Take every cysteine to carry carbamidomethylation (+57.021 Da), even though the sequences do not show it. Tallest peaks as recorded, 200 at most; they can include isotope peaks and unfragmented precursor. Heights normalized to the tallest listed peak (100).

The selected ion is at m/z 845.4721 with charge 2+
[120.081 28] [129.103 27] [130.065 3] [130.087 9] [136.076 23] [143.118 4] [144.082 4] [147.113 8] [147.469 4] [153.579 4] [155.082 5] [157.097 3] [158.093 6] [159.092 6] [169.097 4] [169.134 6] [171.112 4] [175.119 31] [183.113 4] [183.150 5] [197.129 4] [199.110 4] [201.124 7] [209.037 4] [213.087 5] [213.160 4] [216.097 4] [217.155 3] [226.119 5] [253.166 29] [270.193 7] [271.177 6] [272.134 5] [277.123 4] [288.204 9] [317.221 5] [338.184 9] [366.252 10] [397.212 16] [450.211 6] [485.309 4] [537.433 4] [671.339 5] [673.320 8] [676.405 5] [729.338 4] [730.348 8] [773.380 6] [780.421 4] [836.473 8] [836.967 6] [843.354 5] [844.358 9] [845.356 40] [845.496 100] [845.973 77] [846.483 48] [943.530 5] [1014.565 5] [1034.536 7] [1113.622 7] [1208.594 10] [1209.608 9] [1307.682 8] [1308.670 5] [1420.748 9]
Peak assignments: y1-NH3 (158.09) | y1 (175.12) | b2-NH3 (253.17) | b2 (270.19) | y2-NH3 (271.18) | y2 (288.20) | b3-NH3 (366.25) | y15-NH3^2+ (780.42) | prec-H2O^2+ (836.47) | prec-H2O^2+ isotope (836.97) | b9 (943.53) | b10 (1014.57) | y10 (1034.54) | b11 (1113.62) | y12 (1208.59) | y12 isotope (1209.61) | y13 (1307.68) | y14 (1420.75)
Ranking:
#1 IRLVSSGTEAVMSAIR, confident, 99%
Modifications: none | Molecular formula: C71H128N22O23S | Monoisotopic mass: 1688.9243 Da | Explained intensity: 24% | Bonds covered: 9 of 15 | From protein: Glutamate-1-semialdehyde 2,1-aminomutase (hemL, A0A0K2GJ57) | Residues: 111-126 | Protein's organism: Nitrospira moscoviensis

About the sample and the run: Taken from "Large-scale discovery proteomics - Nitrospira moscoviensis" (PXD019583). Organism(s): Nitrospira moscoviensis. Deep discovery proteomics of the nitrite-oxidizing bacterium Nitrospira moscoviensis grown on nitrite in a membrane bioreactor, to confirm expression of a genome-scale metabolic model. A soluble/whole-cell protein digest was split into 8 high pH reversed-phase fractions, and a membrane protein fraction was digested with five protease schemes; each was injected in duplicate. Sample conditions: strain: M-1; genome: NZ_CP011801.1; material: cells; medium: NOB mineral salts medium with nitrite; setting: membrane bioreactor, steady state; extract: membrane protein fraction (DDM solubilised). Digestion protease: trypsin. Mass spectrometer used: Q Exactive.